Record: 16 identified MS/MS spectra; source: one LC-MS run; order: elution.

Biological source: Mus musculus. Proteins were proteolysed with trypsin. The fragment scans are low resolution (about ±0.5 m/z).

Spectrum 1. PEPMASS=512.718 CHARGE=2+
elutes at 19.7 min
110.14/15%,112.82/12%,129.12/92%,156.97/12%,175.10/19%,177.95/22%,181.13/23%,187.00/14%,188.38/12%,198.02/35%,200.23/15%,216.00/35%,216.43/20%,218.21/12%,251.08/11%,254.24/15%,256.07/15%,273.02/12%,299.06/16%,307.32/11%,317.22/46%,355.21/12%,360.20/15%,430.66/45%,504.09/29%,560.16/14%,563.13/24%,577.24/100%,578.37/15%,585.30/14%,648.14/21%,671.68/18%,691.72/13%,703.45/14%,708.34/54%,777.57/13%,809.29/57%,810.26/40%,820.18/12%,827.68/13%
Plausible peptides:
1) TNTMGC(cam)GQR (prob. 0.99)
Order taken from the database: T1-N2, G5-C6, G7-Q8
Peak identities: y1 175.10 | b2-H2O 198.02 | b2 216.00 | b3-H2O 299.06 | b3 317.22 | y3 360.20 | y5 577.24 | y5 M+1 578.37 | b6-NH3 648.14 | y6 708.34 | y7 809.29

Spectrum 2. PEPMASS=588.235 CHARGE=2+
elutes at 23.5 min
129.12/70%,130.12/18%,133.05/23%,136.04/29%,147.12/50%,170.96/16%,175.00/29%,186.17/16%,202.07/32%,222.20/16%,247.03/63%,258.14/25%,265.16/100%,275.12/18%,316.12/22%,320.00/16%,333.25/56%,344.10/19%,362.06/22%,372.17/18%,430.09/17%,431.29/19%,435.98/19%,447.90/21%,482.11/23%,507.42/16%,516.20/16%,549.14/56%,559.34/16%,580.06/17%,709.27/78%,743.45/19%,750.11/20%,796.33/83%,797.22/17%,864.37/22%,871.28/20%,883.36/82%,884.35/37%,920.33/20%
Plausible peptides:
1) EYSSC(cam)TDTGR (prob. 0.99)
Order taken from the database: E1-Y2, T6-D7, T8-G9
Peak identities: immonium Y 136.04 | y1 175.00 | a2 265.16 | b2-H2O or y5^2 275.12 | y3-NH3 316.12 | y3 333.25 | b3-H2O 362.06 | y4-H2O 430.09 | y5 549.14 | y6 709.27 | y7 796.33 | y7 M+1 797.22 | y8 883.36 | y8 M+1 884.35

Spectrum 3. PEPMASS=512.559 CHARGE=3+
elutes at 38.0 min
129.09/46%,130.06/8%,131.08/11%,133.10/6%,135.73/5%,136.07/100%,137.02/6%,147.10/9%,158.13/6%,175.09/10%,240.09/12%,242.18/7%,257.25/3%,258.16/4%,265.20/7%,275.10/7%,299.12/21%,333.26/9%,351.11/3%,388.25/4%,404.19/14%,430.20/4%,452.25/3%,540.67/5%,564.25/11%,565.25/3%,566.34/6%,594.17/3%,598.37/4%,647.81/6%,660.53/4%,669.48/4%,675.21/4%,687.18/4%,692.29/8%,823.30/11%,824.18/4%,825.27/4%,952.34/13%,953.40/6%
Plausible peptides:
1) YYEKEMQC(cam)AGTR (prob. 0.99)
Order taken from the database: Y1-E3, G10-T11
Peak identities: immonium Y 136.07 | y1 175.09 | y2-H2O 258.16 | a2 299.12 | y3 333.26 | y4 404.19 | y9^2 540.67 | y5 564.25 | y5 M+1 565.25 | y6 692.29 | y7 823.30 | y7 M+1 824.18 | y8 952.34 | y8 M+1 953.40

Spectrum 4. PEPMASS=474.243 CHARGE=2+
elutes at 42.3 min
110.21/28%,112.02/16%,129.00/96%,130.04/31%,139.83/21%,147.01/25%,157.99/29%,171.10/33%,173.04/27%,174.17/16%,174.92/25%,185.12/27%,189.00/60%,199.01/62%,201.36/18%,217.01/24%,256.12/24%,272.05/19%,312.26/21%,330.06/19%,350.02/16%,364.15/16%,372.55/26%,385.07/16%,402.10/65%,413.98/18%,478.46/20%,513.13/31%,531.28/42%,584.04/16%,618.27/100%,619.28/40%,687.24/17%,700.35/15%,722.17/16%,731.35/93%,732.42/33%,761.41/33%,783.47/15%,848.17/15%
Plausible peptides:
1) ESLSEINR (prob. 0.99)
Order taken from the database: E1-S2, I6-N7
Peak identities: y1-NH3 157.99 | y1 174.92 | a2 189.00 | b2-H2O 199.01 | b2 217.01 | y2-NH3 272.05 | b3 330.06 | y3 402.10 | y4 531.28 | y5 618.27 | y5 M+1 619.28 | y6 731.35 | y6 M+1 732.42

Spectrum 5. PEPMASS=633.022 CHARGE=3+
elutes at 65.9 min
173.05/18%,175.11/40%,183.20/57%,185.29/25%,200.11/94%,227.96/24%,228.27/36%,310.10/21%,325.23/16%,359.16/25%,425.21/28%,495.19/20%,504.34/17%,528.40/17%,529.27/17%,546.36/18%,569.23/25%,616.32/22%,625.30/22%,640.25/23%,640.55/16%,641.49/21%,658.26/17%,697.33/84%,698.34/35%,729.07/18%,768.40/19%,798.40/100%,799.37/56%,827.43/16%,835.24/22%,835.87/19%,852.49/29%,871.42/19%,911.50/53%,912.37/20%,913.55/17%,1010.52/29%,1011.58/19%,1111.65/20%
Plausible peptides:
1) QVLTSEKTVLTGASGHLR (prob. 0.99)
Order taken from the database: Q1-V2, L3-E6, G12-A13, S14-G15, H16-L17
Peak identities: y1 175.11 | a2 200.11 | b2 228.27 | y3 425.21 | y5 569.23 | y6 or b6-H2O 640.25 | b6 658.26 | y7 697.33 | y7 M+1 698.34 | b7-H2O 768.40 | y8 798.40 | y8 M+1 799.37 | y16^2 835.24 | y9 911.50 | y9 M+1 912.37 | y10 1010.52 | y10 M+1 1011.58 | y11 1111.65

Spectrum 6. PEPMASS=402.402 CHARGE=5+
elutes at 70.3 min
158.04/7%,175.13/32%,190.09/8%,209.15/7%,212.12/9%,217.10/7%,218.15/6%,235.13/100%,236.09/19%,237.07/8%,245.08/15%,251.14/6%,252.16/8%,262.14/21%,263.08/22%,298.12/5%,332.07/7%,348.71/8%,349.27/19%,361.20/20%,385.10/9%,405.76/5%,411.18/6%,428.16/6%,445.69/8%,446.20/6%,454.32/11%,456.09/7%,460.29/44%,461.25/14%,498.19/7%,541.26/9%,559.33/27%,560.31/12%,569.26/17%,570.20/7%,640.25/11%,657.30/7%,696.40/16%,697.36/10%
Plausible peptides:
1) DFASC(cam)HLAQAPNHVVVSR (prob. 0.99)
Order taken from the database: D1-F2, A3-A10
Peak identities: y1-NH3 158.04 | y1 175.13 | a2 235.13 | b2-H2O or y2-NH3 245.08 | y2 262.14 | b2 263.08 | y6^2 348.71 | y3 361.20 | y7^2 405.76 | y8^2 454.32 | y4 460.29 | y4 M+1 461.25 | y5-H2O 541.26 | y5 559.33 | y5 M+1 560.31 | y6 696.40 | y6 M+1 697.36

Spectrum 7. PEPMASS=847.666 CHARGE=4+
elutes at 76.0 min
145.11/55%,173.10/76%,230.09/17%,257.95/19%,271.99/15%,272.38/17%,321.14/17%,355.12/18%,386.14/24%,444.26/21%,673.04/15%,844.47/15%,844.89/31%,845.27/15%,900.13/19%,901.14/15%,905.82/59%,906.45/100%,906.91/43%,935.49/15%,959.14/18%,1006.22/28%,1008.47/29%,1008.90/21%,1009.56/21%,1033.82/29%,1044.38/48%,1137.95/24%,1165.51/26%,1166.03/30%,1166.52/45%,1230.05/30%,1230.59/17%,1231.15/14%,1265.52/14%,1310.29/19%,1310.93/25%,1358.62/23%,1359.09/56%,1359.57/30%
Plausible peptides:
1) TAVTAAGTPC(cam)QGWAAQEPHRHSIFTPQTNPR (prob. 0.90)
Order taken from the database: T1-A2, V3-T4, A6-T8, P9-C10, G12-W13, A15-E17, P18-T28, N29-R31
Peak identities: a2 145.11 | b2 173.10 | y2 or b3 271.99 | b4-H2O 355.12 | y3 386.14 | b5 444.26 | y14^2 844.89 | y23^3 905.82 | b19-H2O^2 959.14 | y27^3 1006.22 | y17^2 1008.47 | y18^2 1044.38 | y20^2 1166.03 | y21^2 1230.05 | y23^2 1358.62

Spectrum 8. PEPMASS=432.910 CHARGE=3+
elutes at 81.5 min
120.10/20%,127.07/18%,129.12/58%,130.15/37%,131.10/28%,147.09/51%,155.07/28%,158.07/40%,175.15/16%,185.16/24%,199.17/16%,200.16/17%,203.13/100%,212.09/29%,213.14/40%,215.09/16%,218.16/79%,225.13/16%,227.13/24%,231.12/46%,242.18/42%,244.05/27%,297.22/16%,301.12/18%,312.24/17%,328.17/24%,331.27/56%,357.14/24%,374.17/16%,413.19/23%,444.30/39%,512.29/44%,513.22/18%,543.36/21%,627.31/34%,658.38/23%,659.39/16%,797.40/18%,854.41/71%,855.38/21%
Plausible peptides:
1) LQDQGPDVLLAK (prob. 0.99)
Order taken from the database: L1-Q2, Q4-P6
Peak identities: y1-H2O 129.12 | y1 147.09 | y2-H2O 200.16 | y2 218.16 | b2-NH3 225.13 | b2 242.18 | y3 331.27 | b3 357.14 | y4 444.30 | y5 543.36 | y6 658.38

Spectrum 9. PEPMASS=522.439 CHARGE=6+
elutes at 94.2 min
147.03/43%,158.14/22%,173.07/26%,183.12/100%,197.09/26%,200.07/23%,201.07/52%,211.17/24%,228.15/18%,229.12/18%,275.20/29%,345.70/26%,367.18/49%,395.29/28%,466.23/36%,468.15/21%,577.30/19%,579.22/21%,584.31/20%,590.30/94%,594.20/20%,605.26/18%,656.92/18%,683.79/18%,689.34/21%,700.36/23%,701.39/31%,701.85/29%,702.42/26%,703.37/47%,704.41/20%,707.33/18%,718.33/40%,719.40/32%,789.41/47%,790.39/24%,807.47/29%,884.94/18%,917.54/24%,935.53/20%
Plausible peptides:
1) EVLGHSIAQLNAENDHPFYYKIDTVKK (prob. 0.90)
Order taken from the database: E1-V2, L3-A8, L10-N11, A12-E13, N14-H16, P17-K21, D23-V25
Peak identities: y1 147.03 | a2 201.07 | b2 229.12 | y2 275.20 | b9^2 468.15 | y5 590.30 | b6-H2O 605.26 | y16^3 656.92 | y11^2 701.39 | y6 703.37 | y6 M+1 704.41 | b7-H2O 718.33 | b8-H2O 789.41 | b8-H2O M+1 790.39 | b8 807.47 | y14^2 884.94 | b9-H2O 917.54 | b9 935.53

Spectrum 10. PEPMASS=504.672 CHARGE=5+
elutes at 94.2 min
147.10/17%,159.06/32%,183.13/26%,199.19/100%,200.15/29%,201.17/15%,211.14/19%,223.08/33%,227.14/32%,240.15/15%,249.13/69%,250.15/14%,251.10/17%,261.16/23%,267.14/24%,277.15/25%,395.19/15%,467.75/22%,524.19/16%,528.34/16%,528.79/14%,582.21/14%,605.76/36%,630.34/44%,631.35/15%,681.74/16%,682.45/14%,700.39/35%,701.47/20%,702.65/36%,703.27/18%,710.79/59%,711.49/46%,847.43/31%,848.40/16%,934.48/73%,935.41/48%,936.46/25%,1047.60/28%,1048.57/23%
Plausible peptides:
1) LLYSVEHEKPLYLSFGRPENK (prob. 0.99)
Order taken from the database: Y3-S4, V5-Y12, G16-E19
Peak identities: y1 147.10 | a2 199.19 | b2 227.14 | y2 261.16 | y8^2 467.75 | y9^2 524.19 | y10^2 or y15^3 605.76 | y17^3 681.74 | y6 700.39 | y6 M+1 701.47 | y7 847.43 | y7 M+1 848.40 | y8 934.48 | y8 M+1 935.41 | y9 1047.60 | y9 M+1 1048.57

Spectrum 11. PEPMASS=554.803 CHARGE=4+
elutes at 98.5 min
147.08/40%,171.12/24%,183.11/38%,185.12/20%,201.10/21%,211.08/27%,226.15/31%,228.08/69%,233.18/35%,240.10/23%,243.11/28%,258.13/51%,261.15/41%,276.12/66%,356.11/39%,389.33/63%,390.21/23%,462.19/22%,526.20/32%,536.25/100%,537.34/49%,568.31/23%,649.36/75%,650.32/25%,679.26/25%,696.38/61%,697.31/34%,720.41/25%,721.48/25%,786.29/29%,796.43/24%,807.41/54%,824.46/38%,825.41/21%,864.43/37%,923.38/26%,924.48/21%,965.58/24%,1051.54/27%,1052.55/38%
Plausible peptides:
1) LNQPKDQVQISTGSALFIEK (prob. 0.99)
Order taken from the database: L1-N2, P4-D6
Peak identities: y1 147.08 | b2-NH3 211.08 | b2 228.08 | y2 276.12 | b3 356.11 | y3 389.33 | y3 M+1 390.21 | b8^2 462.19 | y4 536.25 | y5 649.36 | y5 M+1 650.32 | b6-NH3 679.26 | b6 696.38 | b6 M+1 697.31 | y6 720.41 | a7 796.43 | y7 807.41 | b7 824.46 | b7 M+1 825.41 | y8 864.43 | b8 923.38 | y9 965.58 | b9 1051.54 | y10 1052.55

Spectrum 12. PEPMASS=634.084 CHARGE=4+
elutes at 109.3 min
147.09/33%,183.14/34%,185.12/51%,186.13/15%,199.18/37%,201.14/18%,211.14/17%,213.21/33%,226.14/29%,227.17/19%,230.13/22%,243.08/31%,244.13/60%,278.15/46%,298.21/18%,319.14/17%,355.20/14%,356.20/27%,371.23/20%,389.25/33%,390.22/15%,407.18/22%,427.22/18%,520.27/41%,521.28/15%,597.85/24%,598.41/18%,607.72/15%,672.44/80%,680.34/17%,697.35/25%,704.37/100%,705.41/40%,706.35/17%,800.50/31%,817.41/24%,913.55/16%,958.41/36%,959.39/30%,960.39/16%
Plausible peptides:
1) VIVHEKYNGATFQNDIALIEMK (prob. 0.99)
Order taken from the database: V1-I2, V3-F12, Q13-D15, A17-L18
Peak identities: y1 147.09 | a2 185.12 | b2 213.21 | y2 278.15 | y3 407.18 | y4 520.27 | y4 M+1 521.28 | b11-H2O^2 597.85 | b12^2 680.34 | y6 704.37 | y6 M+1 705.41 | y7 817.41

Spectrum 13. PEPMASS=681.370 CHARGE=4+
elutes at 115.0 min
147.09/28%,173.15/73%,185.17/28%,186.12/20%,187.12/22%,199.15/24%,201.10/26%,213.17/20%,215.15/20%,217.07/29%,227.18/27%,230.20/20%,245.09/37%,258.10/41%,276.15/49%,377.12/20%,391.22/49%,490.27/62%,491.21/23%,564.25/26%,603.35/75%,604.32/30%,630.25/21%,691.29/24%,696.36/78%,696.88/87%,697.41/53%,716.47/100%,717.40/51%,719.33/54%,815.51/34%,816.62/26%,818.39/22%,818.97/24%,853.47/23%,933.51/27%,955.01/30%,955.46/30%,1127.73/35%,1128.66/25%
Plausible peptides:
1) FTKVNTNYRPGLPFSGQVLLVDEK (prob. 0.90)
Order taken from the database: F1-K3, V4-T6, N7-L12, P13-F14, S15-Q17
Peak identities: y1 147.09 | y2 276.15 | b3 377.12 | y3 391.22 | y4 490.27 | y4 M+1 491.21 | y5 603.35 | y5 M+1 604.32 | b6 691.29 | b12^2 696.36 | y6 716.47 | y6 M+1 717.40 | y7 815.51 | b14^2 818.39

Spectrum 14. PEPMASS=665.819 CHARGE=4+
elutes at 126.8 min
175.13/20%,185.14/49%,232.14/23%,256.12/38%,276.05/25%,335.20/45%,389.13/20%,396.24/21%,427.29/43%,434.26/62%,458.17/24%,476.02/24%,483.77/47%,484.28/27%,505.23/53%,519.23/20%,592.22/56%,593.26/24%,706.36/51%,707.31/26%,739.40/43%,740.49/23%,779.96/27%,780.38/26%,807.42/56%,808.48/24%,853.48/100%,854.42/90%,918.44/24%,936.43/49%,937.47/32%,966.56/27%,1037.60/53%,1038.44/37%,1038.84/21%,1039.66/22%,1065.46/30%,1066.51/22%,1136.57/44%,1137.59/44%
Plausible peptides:
1) DWRPALNLAVLDC(cam)AEETNSAVC(cam)R (prob. 0.99)
Order taken from the database: D1-R3, P4-L6, V10-C13
Peak identities: y1 175.13 | y2 335.20 | b7^2 427.29 | y3 434.26 | b3 458.17 | b8^2 483.77 | y4 505.23 | b9^2 519.23 | y5 592.22 | y5 M+1 593.26 | y6 706.36 | y6 M+1 707.31 | b6 739.40 | b6 M+1 740.49 | y7 807.42 | y7 M+1 808.48 | b7 853.48 | y8-H2O or b16-H2O^2 918.44 | y8 936.43 | y8 M+1 937.47 | b8 966.56 | b9 1037.60 | b9 M+1 1038.44 | y9 1065.46 | y9 M+1 1066.51 | y10 1136.57

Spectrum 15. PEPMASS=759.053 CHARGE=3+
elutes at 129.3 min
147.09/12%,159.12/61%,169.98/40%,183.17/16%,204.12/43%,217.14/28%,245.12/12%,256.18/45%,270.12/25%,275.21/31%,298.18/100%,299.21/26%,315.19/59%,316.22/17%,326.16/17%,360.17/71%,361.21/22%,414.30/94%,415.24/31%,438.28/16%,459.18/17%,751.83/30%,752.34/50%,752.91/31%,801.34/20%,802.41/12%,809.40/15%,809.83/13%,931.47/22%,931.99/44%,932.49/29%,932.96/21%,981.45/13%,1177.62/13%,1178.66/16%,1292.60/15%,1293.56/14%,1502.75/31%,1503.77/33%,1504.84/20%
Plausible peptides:
1) WKVPFDPLDTFKSEFYAGK (prob. 0.99)
Order taken from the database: W1-K2, P7-L8, T10-K12, S13-F15
Peak identities: y1 147.09 | immonium W 159.12 | y2 204.12 | b4^2 256.18 | y3 275.21 | b2-NH3 298.18 | b2 315.19 | b3 414.30 | b3 M+1 415.24 | y4 438.28 | y13^2 752.34 | precursor-H2O^3 752.91 | y7 801.34 | y7 M+1 802.41 | y14^2 809.40 | y16^2 931.47 | y17^2 981.45 | y10 1177.62 | y11 1292.60 | y11 M+1 1293.56 | y13 1502.75 | y13 M+1 1503.77

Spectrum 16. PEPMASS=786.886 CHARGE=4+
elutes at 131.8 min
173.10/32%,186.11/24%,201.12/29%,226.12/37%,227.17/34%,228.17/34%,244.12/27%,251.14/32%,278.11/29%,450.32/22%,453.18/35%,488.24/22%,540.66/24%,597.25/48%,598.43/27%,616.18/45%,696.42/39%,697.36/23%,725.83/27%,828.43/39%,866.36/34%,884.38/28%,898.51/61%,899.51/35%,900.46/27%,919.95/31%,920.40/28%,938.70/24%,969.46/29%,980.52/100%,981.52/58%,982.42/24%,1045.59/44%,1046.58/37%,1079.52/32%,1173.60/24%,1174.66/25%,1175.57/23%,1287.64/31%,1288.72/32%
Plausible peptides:
1) YPQVQSYNVQVATTDYNQFAMVFFRK (prob. 0.99)
Order taken from the database: Y1-V4, S6-Y7, T13-D15, A20-M21, F24-K26
Peak identities: b2-NH3 244.12 | y3 450.32 | b4 488.24 | y4 597.25 | b5 616.18 | y5 696.42 | y5 M+1 697.36 | y11^2 725.83 | b7 866.36 | y14^2 884.38 | y7 898.51 | y7 M+1 899.51 | y15^2 919.95 | y16^2 969.46 | b8 980.52 | b8 M+1 981.52 | y8 1045.59 | y8 M+1 1046.58 | b9 1079.52 | y9 1173.60 | y10 1287.64